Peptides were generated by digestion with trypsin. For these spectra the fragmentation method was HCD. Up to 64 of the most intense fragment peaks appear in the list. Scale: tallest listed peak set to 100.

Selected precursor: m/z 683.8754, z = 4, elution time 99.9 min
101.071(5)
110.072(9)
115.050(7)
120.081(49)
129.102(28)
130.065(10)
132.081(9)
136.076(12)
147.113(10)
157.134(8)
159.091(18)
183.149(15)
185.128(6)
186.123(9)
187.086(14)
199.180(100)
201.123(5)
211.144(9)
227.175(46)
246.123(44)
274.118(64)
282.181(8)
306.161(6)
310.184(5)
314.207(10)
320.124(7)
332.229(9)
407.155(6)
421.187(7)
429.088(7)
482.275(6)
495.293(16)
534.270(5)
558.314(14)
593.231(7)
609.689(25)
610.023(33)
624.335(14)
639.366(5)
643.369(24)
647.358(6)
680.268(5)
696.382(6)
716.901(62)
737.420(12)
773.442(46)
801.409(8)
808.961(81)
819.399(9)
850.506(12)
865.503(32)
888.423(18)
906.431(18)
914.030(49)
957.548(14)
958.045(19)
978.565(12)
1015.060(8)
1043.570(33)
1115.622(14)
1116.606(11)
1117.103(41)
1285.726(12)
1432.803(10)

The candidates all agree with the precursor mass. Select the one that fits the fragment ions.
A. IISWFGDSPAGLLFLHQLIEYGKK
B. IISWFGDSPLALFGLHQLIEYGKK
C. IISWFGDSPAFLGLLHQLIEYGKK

B
The matched b and y ions number 21 for A, 27 for B and 21 for C.

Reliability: very strong
Explained peaks:
mz,ion
101.071,imm(Q)
110.072,imm(H)
120.081,imm(F)
129.102,y1-H2O
136.076,imm(Y)
147.113,y1
157.134,LA-CO internal
159.091,imm(W)
183.149,PL-CO internal
185.128,LA internal
186.123,GK internal
199.180,a2
201.123,IS internal
211.144,PL internal
227.175,b2
246.123,SW-CO internal
274.118,SW internal
282.181,PLA internal
314.207,b3
320.124,FGD internal
332.229,y3
407.155,FGDS internal
421.187,SWF internal
482.275,b4-H2O
495.293,y4
534.270,ISWF internal
558.314,y9++
609.689,y16+++
610.023,y16+++ iso1
624.335,y5
643.369,y11++
647.358,b5
716.901,y12++
737.420,y6
773.442,y13++
808.961,y14++
819.399,b7
850.506,y7
865.503,y15++
888.423,b8-H2O
906.431,b8
914.030,y16++
957.548,y17++
958.045,y17++ iso1
978.565,y8
1015.060,y18++
1043.570,y19++
1115.622,y9
1117.103,y20++
1285.726,y11
1432.803,y12